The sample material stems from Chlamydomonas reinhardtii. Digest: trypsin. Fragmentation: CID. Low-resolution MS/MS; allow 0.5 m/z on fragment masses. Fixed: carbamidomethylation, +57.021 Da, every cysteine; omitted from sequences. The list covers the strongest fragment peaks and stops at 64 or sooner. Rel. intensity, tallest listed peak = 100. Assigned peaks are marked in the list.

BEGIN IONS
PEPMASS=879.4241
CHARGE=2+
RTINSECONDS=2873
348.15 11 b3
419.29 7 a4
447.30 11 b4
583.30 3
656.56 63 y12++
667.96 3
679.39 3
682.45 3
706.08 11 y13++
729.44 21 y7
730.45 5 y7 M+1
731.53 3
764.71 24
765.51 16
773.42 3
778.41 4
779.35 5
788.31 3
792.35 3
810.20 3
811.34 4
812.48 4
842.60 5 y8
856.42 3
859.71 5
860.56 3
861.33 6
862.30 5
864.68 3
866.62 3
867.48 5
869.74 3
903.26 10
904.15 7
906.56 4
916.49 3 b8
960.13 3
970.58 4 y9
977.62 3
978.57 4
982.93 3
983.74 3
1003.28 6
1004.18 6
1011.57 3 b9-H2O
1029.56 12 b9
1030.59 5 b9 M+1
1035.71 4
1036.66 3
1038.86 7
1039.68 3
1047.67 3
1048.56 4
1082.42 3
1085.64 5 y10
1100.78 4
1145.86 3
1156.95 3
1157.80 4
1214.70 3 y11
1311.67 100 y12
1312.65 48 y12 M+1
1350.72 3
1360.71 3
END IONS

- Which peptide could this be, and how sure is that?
  AEFVPEDQLPEAMGPK
Probability: 99%

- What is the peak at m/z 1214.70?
  At m/z 1214.70 the ion is y11, which denotes the last 11 residues (EDQLPEAMGPK), charge 1+.